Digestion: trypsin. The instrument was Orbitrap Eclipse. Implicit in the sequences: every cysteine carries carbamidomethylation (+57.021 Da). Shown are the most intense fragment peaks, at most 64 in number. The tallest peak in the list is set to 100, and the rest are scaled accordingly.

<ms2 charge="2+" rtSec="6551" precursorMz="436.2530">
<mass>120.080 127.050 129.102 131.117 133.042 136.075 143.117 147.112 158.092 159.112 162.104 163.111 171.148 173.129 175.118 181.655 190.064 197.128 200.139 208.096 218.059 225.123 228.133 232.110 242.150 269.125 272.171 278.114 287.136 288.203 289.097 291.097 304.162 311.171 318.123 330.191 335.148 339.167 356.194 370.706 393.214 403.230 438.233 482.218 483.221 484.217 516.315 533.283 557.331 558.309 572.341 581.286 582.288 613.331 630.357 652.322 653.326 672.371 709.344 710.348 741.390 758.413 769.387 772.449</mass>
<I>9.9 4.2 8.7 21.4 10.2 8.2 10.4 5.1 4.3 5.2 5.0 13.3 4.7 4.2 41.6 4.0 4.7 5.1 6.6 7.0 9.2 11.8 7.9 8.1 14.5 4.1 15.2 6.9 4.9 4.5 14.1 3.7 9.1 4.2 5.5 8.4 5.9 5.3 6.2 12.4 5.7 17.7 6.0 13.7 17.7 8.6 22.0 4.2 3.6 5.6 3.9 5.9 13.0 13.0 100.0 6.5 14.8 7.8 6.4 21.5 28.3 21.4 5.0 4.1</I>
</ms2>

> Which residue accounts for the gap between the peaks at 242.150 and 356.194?
The gap amounts to 114.044; the matching residue is asparagine (N) at residue mass 114.043.

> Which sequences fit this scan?
LQNLVER
Assignment confidence: secure, 99%

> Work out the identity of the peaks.
  158.092 y1-17
  175.118 y1
  200.139 internal NL-28
  225.123 b2-17
  228.133 internal NL
  242.150 b2
  287.136 y2-17
  304.162 y2
  339.167 b3-17
  356.194 b3
  370.706 y6-18^2
  403.230 y3
  516.315 y4
  613.331 y5-17
  630.357 y5
  741.390 y6-17
  758.413 y6
Likely co-fragmented peptide: CGAVFCR (2+), giving b2 218.059, b3 289.097, y2 335.148, y3 482.218, y4 581.286, y5 652.322, y6 709.344